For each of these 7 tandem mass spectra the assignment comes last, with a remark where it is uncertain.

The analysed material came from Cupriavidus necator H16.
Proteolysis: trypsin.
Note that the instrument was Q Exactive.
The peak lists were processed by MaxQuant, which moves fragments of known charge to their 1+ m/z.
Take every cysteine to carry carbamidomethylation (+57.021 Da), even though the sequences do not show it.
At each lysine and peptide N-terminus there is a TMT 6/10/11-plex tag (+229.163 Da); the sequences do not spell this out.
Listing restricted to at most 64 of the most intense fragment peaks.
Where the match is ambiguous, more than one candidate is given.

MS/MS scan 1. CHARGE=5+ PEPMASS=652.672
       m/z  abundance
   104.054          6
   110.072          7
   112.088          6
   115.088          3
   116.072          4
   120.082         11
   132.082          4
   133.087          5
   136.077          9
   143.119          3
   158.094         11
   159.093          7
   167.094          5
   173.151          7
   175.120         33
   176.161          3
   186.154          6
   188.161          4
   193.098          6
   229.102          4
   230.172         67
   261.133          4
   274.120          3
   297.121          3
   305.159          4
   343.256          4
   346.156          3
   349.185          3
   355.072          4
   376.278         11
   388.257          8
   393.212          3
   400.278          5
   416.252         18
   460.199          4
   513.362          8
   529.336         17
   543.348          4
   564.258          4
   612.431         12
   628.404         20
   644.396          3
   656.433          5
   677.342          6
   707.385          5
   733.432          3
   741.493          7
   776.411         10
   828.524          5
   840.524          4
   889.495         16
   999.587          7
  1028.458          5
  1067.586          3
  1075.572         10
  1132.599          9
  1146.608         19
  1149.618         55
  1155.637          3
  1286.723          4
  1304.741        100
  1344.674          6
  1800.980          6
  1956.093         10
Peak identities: none made
Leading candidate: no peptide assigned

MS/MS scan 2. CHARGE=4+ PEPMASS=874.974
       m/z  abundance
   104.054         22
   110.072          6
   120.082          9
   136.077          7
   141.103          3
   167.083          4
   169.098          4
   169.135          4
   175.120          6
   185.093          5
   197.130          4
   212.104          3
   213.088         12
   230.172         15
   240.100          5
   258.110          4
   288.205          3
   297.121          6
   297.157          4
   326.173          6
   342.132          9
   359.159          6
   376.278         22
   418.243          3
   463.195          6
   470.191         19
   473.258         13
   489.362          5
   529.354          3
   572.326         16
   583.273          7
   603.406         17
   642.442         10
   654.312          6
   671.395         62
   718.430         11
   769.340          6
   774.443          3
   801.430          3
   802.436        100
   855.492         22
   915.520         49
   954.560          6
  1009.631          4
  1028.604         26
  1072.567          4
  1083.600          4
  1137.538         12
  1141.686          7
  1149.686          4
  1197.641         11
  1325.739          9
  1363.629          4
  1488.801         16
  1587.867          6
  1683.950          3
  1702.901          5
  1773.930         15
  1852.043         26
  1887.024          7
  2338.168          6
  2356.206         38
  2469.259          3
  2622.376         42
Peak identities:
mz,ion
120.08,imm. F
175.12,y1
288.21,y2
572.33,b3
915.52,y8
1028.60,y9
2469.26,b21
Leading candidate: VGWIEQAQGGTLFLDEIGDLPLESQVALLR, probability 0.25; else something unlisted, probability 0.75

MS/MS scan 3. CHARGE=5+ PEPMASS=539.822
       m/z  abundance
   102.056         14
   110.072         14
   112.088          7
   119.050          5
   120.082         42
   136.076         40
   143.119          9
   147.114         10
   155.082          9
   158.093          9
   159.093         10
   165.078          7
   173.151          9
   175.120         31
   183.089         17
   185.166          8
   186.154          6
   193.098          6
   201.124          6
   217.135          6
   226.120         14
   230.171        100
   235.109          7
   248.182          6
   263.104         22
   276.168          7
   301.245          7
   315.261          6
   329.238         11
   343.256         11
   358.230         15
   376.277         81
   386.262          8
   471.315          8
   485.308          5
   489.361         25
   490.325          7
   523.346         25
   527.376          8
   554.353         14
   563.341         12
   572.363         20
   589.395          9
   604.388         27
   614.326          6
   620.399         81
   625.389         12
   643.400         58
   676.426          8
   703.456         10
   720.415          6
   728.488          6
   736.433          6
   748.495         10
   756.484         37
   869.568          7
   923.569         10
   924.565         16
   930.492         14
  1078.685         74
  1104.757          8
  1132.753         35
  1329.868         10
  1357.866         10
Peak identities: none made
Leading candidate: no confident match

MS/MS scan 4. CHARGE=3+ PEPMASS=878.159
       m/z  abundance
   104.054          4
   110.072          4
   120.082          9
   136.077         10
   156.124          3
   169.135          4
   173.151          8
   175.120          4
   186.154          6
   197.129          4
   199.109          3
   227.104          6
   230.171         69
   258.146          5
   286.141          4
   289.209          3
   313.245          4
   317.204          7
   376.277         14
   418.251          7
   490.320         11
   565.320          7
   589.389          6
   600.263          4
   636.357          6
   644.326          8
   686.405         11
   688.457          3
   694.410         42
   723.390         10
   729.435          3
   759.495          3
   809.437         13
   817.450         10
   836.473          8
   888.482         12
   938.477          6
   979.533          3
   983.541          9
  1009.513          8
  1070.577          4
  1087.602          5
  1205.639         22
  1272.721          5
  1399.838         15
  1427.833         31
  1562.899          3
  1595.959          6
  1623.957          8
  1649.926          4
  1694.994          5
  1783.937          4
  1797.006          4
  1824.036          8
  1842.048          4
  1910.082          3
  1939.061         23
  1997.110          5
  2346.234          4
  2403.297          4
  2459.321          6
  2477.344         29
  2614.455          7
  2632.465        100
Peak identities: none made
Leading candidate: no reliable match

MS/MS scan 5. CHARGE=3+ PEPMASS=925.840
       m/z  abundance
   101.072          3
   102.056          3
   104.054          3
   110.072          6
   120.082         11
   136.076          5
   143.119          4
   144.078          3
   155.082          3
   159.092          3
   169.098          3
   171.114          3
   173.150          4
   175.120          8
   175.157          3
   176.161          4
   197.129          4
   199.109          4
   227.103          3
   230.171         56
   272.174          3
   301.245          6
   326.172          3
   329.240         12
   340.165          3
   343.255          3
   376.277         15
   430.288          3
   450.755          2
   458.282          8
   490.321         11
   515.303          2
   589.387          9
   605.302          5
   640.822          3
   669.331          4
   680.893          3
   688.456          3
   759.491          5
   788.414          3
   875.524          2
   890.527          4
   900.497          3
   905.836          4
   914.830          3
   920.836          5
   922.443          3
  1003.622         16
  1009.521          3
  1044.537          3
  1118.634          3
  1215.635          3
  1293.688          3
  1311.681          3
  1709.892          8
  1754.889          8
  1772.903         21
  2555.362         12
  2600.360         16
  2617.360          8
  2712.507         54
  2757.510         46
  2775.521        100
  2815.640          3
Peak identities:
mz,ion
102.06,imm. E
104.05,imm. M
120.08,imm. F
136.08,imm. Y
230.17,cleaved tag
376.28,y1
490.32,b2
589.39,y3
688.46,y4
2775.52,parent
Leading candidate: FISLPYSLEMNDTIAYVVNK, probability 0.45; else IFGEALEGNESVTGVPEEKRR, probability 0.10; else something unlisted, probability 0.45
More than one sequence is compatible with the scan.

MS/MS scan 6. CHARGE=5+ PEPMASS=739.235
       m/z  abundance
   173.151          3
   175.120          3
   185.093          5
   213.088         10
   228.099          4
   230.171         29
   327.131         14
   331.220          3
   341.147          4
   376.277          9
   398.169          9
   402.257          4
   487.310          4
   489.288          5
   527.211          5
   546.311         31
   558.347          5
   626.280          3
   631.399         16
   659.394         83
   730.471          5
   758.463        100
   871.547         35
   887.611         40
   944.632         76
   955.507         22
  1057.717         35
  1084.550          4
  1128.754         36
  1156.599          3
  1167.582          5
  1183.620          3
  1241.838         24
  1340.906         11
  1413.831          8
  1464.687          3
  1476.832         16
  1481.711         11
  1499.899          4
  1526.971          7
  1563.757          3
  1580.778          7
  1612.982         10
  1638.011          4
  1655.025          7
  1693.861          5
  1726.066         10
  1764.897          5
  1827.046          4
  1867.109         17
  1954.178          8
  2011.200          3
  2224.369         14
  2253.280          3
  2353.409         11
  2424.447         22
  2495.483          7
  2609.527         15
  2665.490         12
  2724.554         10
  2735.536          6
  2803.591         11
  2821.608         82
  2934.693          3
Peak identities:
mz,ion
185.09,int(PD-CO)
213.09,int(PD)
230.17,cleaved tag
327.13,int(PDN)
331.22,b1
341.15,int(PDQ)
376.28,y1
398.17,int(PDNA)
402.26,b2
487.31,int(EK)
489.29,b3
527.21,int(PDQGE)
546.31,b4
558.35,int(AEK)
626.28,int(PDQGEV)
631.40,a5
659.39,b5
730.47,a6
758.46,b6
871.55,b7
887.61,y4
944.63,y5
1057.72,y6
1128.75,y7
1241.84,y8
1340.91,y9
1526.97,y11
1638.01,y12-NH3
1655.03,y12
1867.11,y14
2224.37,y15
2353.41,y16
2424.45,y17
2495.48,y18
2609.53,y19
2724.55,y20
2803.59,y21-H2O
2821.61,y21
2934.69,y22
Leading candidate: TASGIVIPDNAAEKPDQGEVLAIGPGKK, probability 0.99
PTMs: only the fixed ones
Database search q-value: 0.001

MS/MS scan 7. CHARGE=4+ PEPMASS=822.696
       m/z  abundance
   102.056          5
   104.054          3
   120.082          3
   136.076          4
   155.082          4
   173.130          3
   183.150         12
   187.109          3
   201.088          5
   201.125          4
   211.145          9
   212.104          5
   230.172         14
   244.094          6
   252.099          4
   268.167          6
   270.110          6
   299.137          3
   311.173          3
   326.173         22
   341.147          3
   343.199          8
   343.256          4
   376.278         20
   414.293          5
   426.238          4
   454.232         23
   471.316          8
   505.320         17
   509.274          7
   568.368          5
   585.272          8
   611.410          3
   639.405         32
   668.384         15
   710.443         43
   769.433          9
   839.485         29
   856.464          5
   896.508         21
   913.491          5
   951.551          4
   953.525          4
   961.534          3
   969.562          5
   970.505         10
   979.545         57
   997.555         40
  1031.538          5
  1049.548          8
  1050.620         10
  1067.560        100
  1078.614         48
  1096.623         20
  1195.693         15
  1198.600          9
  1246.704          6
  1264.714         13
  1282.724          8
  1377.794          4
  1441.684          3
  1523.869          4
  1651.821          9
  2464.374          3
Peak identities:
mz,ion
102.06,imm. E
104.05,imm. M
136.08,imm. Y
155.08,int(GP)
173.13,int(TV-CO)
183.15,int(LP-CO)
187.11,int(VS)
201.09,int(AE)
201.13,int(TV)
211.15,int(LP)
212.10,int(PGG)
230.17,cleaved tag
244.09,int(DQ)
268.17,int(GLP)
299.14,int(PGGS)
326.17,int(PLD)
343.26,b1
376.28,y1
414.29,b2
454.23,int(PLDQ)
471.32,b3
505.32,y2
568.37,b4
585.27,int(PLDQM)
611.41,a5
639.41,b5
668.38,y3
710.44,b6
769.43,y4
839.49,b7
856.46,y5
896.51,b8
913.49,y6
969.56,a9
970.51,y7
979.55,b9-H2O
997.56,b9
1049.55,y8-H2O
1067.56,y8
1078.61,b10-H2O
1096.62,b10
1195.69,b11
1198.60,y9
1264.71,b12-H2O
1282.72,b12
1377.79,b13-H2O
1441.68,y11
1523.87,b15
1651.82,y13
Leading candidate: LAGPAAEGTVVSLAGLPLDQMPGGSTYEK, probability 0.99
PTMs: only the fixed ones
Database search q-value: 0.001